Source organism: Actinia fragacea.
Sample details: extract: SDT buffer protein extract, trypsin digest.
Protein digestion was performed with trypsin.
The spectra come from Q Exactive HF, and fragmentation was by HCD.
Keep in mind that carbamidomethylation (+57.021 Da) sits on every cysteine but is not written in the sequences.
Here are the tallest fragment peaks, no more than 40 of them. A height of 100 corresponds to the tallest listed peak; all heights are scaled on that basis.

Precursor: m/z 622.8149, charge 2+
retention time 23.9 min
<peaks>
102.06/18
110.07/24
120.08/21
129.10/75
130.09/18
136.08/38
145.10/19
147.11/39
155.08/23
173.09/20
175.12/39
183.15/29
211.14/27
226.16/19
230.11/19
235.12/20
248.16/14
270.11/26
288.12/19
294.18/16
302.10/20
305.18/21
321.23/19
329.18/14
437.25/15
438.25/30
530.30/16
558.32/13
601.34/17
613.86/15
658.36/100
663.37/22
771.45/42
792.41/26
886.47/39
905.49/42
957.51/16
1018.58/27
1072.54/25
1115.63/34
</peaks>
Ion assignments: y7 (658.36), y8 (771.45), y9 (886.47), y1 (175.12), b3-H2O (270.11), y11 (1072.54), b2-H2O (155.08), int(DAD) (302.10), b2 (173.09), a2 (145.10), b3 (288.12), y6 (601.34), y5 (530.30), y10 (957.51)
Rank 1: ATDADLGANAAVR
Reliability: 99%
Lower-ranked matches: none
Modified residues: none
Elemental formula: C50H85N17O20
Calculated monoisotopic mass: 1243.6157 Da
Mass error: -0.3 ppm
Share of listed intensity explained: 39%
Neutral mass: 1243.615 Da